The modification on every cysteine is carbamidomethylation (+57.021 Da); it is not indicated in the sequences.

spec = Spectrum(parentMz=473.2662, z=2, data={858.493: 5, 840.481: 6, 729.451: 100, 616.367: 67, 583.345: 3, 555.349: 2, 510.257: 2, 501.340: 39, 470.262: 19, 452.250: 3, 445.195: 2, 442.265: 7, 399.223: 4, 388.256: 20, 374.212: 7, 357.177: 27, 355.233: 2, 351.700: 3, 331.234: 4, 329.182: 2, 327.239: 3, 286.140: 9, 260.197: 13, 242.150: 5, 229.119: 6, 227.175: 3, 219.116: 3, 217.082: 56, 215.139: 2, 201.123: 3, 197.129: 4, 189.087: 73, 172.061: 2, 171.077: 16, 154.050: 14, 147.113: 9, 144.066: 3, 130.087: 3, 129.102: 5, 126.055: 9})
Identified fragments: y7+ = 729.451, a2+ = 189.087, y6+ = 616.367, b2+ = 217.082, y5+ = 501.340, int. DLGA = 357.177, y4+ = 388.256, y2+ = 260.197, int. DLG = 286.140, y1+ = 147.113, y8-H2O+ = 840.481, int. ID = 229.119, int. LGA = 242.150, y1-H2O+ = 129.102, y8+ = 858.493, y3+ = 331.234, int. IDLG = 399.223, y1-NH3+ = 130.087, int. ID-CO = 201.123, int. LGAI = 355.233, b4+ = 445.195
Match: SEIDLGAIK
Match probability: 0.99
PTMs: none
Calculated monoisotopic mass: 944.5179 Da
Mass error: -0.0 ppm
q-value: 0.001
Measured neutral mass: 944.518 Da

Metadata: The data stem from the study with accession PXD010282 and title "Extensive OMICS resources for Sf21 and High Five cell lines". The study covers Spodoptera frugiperda and Trichoplusia ni. Sample details: strain: High Five; material: cells; extract: tryptic peptides, high pH reversed-phase prefractionated; method: MaxQuant Andromeda peak list, HCD FTMS. Peptides were produced with trypsin as the protease. Fragment peaks have been charge-reduced to 1+ wherever their charge could be determined.